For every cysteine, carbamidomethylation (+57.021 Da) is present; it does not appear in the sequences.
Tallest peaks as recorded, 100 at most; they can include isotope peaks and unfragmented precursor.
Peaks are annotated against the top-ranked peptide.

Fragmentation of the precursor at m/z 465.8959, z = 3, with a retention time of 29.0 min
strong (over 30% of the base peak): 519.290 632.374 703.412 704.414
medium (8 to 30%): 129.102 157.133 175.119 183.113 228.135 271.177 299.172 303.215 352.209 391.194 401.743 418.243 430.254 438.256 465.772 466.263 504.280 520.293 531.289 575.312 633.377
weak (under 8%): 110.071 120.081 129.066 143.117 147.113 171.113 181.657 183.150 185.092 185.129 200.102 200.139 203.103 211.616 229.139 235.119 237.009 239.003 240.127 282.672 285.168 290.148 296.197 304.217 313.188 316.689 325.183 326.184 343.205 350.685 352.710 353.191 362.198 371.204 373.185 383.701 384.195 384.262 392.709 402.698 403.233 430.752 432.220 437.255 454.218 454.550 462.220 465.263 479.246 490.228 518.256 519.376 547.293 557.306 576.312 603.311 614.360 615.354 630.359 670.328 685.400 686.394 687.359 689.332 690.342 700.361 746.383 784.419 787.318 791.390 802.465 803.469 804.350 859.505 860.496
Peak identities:
175.119	y1
290.148	y2
403.233	y3
518.256	y4
689.332	y6
804.350	y7
285.168	b2
211.616	b3++
479.246	b4
240.127	b4++
787.318	y7-NH3
203.103	b3-NH3++
462.220	b4-NH3
575.312	b5-NH3
402.698	b7-NH3++
110.071	imm H
576.312	b5-NH3 13C
690.342	y6 13C
Peptide: QRHGLDNGDLDR
Est. probability: 90%
Other contenders: none
Matched intensity: 12%
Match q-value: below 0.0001
Protein: Possible conserved protein CpsA (cpsA, O06347)
Location: 254-265
Organism: Mycobacterium tuberculosis
Order not fixed by the main ion series: Q1-R2, N7-G8
Another precursor seems to contribute: AGVALTDRK (2+, m/z 465.77): b2 129.066, y1 147.113, b3 228.135, b4 299.172, y2 303.215, y3 418.243, y4 519.290, y5 632.374, y6 703.412, y8 859.505

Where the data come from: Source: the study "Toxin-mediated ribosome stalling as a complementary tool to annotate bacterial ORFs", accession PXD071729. The material is from Mycobacterium tuberculosis H37Rv. Peptides were generated by digestion with trypsin. Note that the instrument was Orbitrap Eclipse.